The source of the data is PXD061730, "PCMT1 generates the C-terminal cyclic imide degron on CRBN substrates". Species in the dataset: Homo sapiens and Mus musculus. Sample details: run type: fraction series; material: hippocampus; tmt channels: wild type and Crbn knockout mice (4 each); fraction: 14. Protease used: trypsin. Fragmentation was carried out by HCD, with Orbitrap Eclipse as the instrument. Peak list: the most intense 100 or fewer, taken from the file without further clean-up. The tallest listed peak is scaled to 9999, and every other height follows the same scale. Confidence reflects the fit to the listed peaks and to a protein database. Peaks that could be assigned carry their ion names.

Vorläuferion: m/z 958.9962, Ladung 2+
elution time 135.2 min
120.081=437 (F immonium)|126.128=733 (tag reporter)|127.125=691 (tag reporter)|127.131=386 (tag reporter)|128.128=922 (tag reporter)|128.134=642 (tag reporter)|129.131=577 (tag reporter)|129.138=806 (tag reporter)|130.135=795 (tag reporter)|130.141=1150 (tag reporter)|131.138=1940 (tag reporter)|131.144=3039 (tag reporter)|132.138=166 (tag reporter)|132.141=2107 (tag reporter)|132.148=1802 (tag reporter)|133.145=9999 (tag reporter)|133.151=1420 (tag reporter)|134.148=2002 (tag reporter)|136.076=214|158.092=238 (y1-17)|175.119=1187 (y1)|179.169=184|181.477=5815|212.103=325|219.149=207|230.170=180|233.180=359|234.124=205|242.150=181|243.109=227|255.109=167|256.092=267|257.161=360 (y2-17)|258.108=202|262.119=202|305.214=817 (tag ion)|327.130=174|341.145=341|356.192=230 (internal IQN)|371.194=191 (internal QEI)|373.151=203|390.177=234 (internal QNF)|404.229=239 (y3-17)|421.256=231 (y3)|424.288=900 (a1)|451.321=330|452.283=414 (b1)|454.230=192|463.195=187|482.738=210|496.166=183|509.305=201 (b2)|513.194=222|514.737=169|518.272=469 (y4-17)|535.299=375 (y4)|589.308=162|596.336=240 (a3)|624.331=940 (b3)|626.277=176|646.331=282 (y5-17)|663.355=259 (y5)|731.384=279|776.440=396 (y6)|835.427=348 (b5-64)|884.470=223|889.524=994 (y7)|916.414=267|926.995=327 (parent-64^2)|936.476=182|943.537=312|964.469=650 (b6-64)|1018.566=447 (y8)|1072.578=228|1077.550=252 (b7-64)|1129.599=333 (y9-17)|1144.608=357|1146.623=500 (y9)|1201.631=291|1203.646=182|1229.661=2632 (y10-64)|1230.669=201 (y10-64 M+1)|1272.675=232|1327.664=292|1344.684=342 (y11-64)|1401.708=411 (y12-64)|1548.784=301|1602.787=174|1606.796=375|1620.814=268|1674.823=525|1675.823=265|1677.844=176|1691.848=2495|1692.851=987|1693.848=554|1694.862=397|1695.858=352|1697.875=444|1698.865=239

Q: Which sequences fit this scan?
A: [TMTpro]-FGDM[Oxidation]QEIIQNFVR - 0.99